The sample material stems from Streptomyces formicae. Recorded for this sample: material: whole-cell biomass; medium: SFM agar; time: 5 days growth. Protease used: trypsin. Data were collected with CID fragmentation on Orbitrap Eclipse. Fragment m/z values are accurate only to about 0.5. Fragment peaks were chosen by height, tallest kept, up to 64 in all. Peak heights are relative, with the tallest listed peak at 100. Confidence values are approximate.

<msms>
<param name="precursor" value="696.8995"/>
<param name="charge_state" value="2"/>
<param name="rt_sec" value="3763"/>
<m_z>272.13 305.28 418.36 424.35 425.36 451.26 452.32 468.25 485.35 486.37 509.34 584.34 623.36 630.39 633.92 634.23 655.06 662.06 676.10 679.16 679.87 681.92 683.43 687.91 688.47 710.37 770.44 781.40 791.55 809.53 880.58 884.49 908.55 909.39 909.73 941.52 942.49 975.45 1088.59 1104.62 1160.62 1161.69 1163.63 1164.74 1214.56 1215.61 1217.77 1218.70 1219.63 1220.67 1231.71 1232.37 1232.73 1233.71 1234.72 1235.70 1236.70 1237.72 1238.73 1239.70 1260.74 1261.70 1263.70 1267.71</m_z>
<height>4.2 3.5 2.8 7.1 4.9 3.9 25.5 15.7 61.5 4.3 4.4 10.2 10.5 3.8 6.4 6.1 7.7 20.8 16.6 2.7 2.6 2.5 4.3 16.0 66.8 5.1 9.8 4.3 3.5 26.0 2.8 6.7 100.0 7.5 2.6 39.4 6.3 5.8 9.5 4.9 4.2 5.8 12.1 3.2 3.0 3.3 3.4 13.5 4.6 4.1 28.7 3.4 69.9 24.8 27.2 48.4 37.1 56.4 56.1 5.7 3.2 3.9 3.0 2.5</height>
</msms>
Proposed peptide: [TMTpro]-FGNSVVPVNR
Confidence: almost certain, 99%
Modifications: a TMTpro tag on the N-terminus | Elemental formula: C56[13C]7H102N16[15N]2O17 | Mass error: -0.1 ppm | Backbone bonds with an ion: 8 of 9 | Species: Streptomyces formicae | Measured neutral mass: 1391.784 Da | Order not shown by the fragments: P7-V8
Labelled peaks: y4 at 485.35; y5 at 584.34; y6 at 683.43; y7 at 770.44; y8 at 884.49; y9 at 941.52; b1 at 452.32; b2 at 509.34; b3 at 623.36; b4 at 710.37; b5 at 809.53; b6 at 908.55; b8 at 1104.62; b9 at 1218.70; y2-NH3 at 272.13; y4-NH3 at 468.25; b5-H2O at 791.55; a1 at 424.35; a6 at 880.58; precursor-H2O^2 at 687.91; y4 isotope at 486.37; b6 isotope at 909.39; y9 isotope at 942.49; b9 isotope at 1219.63